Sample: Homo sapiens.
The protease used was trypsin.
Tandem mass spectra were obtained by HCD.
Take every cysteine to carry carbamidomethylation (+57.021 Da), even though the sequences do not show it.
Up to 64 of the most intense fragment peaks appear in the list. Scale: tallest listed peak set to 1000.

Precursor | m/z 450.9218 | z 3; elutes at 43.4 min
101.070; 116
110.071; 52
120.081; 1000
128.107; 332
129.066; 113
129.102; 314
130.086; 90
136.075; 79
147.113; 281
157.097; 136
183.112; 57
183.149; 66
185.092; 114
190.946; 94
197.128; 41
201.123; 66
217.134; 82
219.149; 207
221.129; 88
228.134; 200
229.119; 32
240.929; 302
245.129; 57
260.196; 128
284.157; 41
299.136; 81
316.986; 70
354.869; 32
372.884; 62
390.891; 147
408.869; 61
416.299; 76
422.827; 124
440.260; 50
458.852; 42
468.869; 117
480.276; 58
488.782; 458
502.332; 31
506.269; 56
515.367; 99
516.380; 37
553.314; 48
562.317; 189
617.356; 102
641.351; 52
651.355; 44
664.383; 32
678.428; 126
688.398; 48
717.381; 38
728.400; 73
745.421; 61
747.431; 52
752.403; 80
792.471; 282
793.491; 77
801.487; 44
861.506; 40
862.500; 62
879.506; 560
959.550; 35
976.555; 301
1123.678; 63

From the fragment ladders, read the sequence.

The 3+ precursor at m/z 450.9218 corresponds to a neutral mass of 1349.744 Da.

y ions, from the C-terminus, starting at water plus a proton (19.018):
y1 147.113: +128.095 = K
y2 260.196: +113.083 = L/I
y3 416.299: +156.103 = R
y4 515.367: +99.068 = V
y5 678.428: +163.061 = Y
y6 792.471: +114.043 = N
y7 879.506: +87.035 = S
y8 976.555: +97.049 = P
Subtract the last y ion from the whole peptide (MH+): 374.20 = an open gap

The b-ion series, read from the N-terminus, with a start of 1.007 (one proton):
b? 129.066: +128.059 = a mass that would fit Q, or A + G
b? 228.134: +99.068 = V

The complement of y 976.555 lies 147.07 from b 228.134: F

Sequence with mass gaps: [128.059]VFPSNYVRLK. L is written for L/I.

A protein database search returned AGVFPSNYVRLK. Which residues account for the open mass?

- AG: calculated 128.059, observed 128.059
Peptide mass: 1349.746 Da (calculated).

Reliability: 0.99
What each peak is: 147.113 y1 | 260.196 y2 | 416.299 y3 | 515.367 y4 | 678.428 y5 | 792.471 y6 | 879.506 y7 | 440.260 y7^2 | 976.555 y8 | 488.782 y8^2 | 562.317 y9^2 | 129.066 b2 | 228.134 b3 | 129.102 y1-18 | 130.086 y1-17 | 553.314 y9-18^2 | 101.070 a2 | 157.097 int(GV) | 185.092 int(PS) | 217.134 int(FP-28) | 245.129 int(FP) | 299.136 int(PSN) | 120.081 imm(F) | 136.075 imm(Y)